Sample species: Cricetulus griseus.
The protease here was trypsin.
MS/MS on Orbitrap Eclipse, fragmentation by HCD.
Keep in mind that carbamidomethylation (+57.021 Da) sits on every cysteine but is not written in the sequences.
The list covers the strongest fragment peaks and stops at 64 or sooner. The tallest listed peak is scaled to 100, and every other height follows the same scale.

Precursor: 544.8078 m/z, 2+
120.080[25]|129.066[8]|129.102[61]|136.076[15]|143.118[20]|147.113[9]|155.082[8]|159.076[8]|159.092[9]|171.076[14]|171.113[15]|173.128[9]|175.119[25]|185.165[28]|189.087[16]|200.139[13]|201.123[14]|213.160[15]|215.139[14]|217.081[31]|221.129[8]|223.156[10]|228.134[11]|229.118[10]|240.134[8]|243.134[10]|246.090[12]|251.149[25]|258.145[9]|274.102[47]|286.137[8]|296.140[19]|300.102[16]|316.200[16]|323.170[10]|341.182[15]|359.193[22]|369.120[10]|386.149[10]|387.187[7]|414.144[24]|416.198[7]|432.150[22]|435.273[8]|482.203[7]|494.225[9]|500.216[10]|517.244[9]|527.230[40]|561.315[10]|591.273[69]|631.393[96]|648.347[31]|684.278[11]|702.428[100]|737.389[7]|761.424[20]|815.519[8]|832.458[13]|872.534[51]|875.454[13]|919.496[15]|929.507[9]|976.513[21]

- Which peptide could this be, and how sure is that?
  TDGIAPVFIR [99%]

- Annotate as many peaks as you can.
  120.080 (imm(F)), 175.119 (y1), 189.087 (a2), 217.081 (b2), 274.102 (b3), 286.137 (int. DGI), 316.200 (y5^2+), 359.193 (a4), 387.187 (b4), 435.273 (y3), 631.393 (y5), 702.428 (y6), 815.519 (y7), 872.534 (y8)

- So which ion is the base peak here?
  m/z 702.428 represents y6, namely the last 6 residues (APVFIR), charge 1+.

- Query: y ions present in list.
  y1, y3, y5, y6, y7 and y8.

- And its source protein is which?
  Malonate--CoA ligase ACSF3, mitochondrial (H671_3g9577, A0A061I8S8), residues 233 to 242; number of other genes with the same peptide: 1.